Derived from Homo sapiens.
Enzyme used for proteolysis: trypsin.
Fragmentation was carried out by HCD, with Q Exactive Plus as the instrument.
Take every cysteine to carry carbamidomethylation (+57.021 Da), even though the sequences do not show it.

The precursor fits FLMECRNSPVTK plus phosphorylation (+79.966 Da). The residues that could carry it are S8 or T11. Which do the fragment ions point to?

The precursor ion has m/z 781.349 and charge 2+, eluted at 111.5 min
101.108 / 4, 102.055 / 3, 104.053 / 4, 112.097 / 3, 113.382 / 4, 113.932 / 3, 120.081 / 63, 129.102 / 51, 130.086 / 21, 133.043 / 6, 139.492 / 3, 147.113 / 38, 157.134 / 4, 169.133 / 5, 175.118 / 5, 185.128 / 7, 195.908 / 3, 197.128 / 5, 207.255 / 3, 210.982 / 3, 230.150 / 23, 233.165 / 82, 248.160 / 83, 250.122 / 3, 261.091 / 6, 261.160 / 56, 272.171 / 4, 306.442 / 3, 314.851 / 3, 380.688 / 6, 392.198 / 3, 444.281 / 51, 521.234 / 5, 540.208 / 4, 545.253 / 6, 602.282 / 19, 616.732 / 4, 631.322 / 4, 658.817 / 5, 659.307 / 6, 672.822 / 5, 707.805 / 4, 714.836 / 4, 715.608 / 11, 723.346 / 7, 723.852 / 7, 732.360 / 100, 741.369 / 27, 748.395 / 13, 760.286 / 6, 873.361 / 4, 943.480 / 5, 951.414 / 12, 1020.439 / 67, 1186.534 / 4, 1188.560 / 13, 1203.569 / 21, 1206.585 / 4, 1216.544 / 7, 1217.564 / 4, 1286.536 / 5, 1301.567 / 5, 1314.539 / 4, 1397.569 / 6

A fit to y2 at 248.160, y4 at 444.281 and b10 at 1314.539 is obtained with S8 and not with T11. The modification lies on S8, hence FLMECRNS[Phospho]PVTK.

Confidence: near certain
Fragment ions: 101.108 [imm K], 102.055 [imm E], 104.053 [imm M], 120.081 [imm F], 129.102 [y1-H2O], 130.086 [y1-NH3], 133.043 [imm C(cam)], 147.113 [y1], 169.133 [int PV-CO], 197.128 [int PV], 230.150 [y2-H2O], 233.165 [a2], 248.160 [y2], 261.091 [int ME], 261.160 [b2], 392.198 [b3], 444.281 [y4], 602.282 [y10-H3PO4++], 658.817 [y11-H3PO4++], 659.307 [b11-H3PO4++], 707.805 [y11++], 732.360 [precursor-H3PO4++], 943.480 [y8-H3PO4], 951.414 [b7], 1020.439 [b8-H3PO4], 1203.569 [y10-H3PO4], 1216.544 [b10-H3PO4], 1286.536 [a10], 1314.539 [b10], 1397.569 [b11-H2O]